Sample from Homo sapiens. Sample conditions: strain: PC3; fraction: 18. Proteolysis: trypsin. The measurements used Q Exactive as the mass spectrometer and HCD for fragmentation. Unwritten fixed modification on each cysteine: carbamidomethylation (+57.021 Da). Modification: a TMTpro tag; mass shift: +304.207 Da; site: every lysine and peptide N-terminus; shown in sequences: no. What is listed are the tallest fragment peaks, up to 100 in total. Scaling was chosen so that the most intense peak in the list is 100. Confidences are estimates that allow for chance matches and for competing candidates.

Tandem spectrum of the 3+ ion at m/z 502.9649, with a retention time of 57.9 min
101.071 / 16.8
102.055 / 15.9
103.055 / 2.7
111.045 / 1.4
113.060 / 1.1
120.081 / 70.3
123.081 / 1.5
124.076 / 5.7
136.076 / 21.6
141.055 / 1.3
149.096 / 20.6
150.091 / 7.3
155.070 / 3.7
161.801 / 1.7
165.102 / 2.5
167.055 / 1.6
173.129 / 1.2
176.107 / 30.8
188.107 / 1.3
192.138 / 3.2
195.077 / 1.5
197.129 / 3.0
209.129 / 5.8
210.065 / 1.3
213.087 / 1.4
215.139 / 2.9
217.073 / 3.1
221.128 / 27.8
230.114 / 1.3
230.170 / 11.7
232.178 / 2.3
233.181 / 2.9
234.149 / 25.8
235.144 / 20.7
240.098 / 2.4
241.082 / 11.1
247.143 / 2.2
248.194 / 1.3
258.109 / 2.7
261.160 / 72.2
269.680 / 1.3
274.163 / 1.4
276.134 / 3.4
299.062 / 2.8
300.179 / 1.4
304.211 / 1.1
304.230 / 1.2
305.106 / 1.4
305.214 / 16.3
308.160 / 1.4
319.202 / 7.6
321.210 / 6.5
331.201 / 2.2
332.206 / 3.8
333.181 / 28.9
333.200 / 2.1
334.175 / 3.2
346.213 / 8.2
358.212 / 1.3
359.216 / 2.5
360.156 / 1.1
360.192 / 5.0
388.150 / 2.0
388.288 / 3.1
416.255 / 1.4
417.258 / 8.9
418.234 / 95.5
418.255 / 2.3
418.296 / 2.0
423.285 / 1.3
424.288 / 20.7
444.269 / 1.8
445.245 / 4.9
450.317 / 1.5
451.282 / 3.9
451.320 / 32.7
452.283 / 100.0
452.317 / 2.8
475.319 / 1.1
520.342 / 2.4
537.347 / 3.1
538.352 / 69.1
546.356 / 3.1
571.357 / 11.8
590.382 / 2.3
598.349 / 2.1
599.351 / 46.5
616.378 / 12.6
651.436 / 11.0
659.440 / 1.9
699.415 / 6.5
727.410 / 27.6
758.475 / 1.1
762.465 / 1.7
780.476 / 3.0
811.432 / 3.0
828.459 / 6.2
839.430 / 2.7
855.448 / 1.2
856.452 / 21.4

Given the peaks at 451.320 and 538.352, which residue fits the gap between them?
The peaks are 87.032 apart, matching serine (S) with residue mass 87.032.

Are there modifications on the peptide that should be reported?
Modifications to report: none.

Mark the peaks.
101.071  imm(Q)
102.055  imm(E)
120.081  imm(F)
230.114  int. QE-CO
240.098  int. QE-H2O
258.109  int. QE
269.680  y2++
276.134  int. FQ
305.214  cleaved tag
424.288  a1+
451.320  y1+
452.283  b1+
520.342  y2-H2O+
538.352  y2+
571.357  a2+
599.351  b2+
651.436  y3+
699.415  a3+
727.410  b3+
762.465  y4-H2O+
780.476  y4+
828.459  a4+
839.430  b4-NH3+
856.452  b4+

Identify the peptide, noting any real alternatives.
FFQELSK, 99%

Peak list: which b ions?
b1, b2, b3 and b4.